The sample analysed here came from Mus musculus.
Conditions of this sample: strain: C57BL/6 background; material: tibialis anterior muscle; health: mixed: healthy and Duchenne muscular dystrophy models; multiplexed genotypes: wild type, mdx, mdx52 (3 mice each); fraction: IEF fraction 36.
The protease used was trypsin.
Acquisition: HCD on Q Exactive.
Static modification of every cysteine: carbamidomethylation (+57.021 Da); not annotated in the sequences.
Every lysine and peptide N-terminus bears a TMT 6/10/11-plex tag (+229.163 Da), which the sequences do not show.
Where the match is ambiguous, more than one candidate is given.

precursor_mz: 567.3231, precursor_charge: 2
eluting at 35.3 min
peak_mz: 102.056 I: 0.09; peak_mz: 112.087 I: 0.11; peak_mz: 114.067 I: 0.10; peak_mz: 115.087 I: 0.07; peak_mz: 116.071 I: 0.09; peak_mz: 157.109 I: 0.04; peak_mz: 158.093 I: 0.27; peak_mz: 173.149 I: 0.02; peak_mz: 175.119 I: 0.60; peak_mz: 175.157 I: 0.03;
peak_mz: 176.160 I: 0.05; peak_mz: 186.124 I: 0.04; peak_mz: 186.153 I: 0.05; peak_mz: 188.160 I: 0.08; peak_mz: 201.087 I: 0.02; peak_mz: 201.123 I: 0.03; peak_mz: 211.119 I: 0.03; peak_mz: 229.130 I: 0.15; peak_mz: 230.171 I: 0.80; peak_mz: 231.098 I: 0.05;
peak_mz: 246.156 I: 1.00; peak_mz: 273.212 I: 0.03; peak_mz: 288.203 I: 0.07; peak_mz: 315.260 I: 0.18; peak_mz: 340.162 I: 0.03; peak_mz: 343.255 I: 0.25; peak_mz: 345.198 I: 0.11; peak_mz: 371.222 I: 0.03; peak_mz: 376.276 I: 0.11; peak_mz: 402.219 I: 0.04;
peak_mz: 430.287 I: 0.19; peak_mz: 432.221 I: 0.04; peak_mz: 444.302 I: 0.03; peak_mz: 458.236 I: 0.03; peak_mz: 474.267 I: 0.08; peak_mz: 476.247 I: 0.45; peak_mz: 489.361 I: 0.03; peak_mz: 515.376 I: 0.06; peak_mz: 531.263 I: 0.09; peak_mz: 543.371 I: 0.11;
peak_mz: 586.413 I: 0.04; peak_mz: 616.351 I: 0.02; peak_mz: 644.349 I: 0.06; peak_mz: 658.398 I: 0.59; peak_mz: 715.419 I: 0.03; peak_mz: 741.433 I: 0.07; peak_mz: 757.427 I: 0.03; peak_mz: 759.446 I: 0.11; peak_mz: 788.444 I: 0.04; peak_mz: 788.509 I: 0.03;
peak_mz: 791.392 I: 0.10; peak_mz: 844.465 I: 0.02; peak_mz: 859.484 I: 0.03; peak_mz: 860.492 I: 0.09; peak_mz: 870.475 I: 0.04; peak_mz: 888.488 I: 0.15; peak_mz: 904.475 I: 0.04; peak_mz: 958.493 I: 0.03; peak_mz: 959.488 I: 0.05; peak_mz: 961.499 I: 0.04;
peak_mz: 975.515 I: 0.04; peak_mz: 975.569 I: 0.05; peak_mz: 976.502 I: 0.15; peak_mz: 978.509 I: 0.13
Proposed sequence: LSLDTEAR
Probability correct: 99%
Could also be: none found
Elemental formula: C45[13C]4H85N12[15N]O17; Precursor error: +2.3 ppm; Matched intensity: 73%; Source protein: SAFB-like transcription modulator (Sltm, Q8CH25); Protein's organism: Mus musculus; Order not fixed by the main ion series: none
What each peak is:
* 246.156 = y2+
* 230.171 = tag ion
* 175.119 = y1+
* 658.398 = b4+
* 476.247 = y4+
* 158.093 = y1-NH3+
* 343.255 = b1+
* 430.287 = b2+
* 315.260 = a1+
* 229.130 = y2-NH3+
* 888.488 = b6+
* 112.087 = Imm-R-NH3
* 759.446 = b5+
* 543.371 = b3+
* 791.392 = y7+
* 860.492 = a6+
* 102.056 = Imm-E
* 741.433 = b5-H2O+
* 515.376 = a3+
* 231.098 = int TE
* 157.109 = y1-H2O+
* 870.475 = b6-H2O+
* 458.236 = y4-H2O+
* 201.123 = int SL
* 201.087 = int EA